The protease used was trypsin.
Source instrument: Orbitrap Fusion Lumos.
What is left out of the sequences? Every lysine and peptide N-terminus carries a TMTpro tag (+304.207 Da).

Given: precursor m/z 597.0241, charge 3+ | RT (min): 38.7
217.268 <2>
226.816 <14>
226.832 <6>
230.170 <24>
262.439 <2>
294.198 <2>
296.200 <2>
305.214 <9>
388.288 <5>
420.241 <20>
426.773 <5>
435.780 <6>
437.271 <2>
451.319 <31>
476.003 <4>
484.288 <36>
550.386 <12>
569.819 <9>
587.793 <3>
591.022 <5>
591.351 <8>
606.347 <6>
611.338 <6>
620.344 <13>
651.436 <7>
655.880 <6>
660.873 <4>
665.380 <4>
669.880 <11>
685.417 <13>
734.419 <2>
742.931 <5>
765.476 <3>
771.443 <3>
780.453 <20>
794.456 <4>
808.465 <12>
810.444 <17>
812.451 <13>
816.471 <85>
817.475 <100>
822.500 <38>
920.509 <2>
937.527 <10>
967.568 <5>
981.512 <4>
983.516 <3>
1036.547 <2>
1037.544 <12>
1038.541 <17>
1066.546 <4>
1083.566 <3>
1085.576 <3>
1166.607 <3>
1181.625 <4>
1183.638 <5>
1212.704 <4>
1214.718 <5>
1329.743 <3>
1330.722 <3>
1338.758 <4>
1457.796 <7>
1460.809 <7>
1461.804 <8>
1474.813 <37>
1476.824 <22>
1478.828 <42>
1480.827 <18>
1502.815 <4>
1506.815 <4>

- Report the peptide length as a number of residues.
  It has 8 residues.

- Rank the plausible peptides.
  DKN[Deamidated]GNTVK (99%)

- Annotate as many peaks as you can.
  305.214 cleaved tag
420.241 b_1
426.773 b_2++
451.319 y_1
484.288 b_3++
550.386 y_2
569.819 b_5++
591.022 precursor-H2O+++
591.351 precursor-NH3+++
611.338 b_6-H2O++
620.344 b_6++
651.436 y_3
660.873 b_7-H2O++
669.880 b_7++
685.417 y_7++
765.476 y_4
822.500 y_5
937.527 y_6
967.568 b_3
1338.758 b_7

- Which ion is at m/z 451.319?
  m/z 451.319 is due to y_1, that is, the last residue (K), charge 1+.

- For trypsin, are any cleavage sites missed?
  After K2; 1 in total.

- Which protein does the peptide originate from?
  Putative secreted protein (Bd0993, Q6MP71), residues 288 to 295.

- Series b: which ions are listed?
  b1, b2, b3, b5, b6 and b7.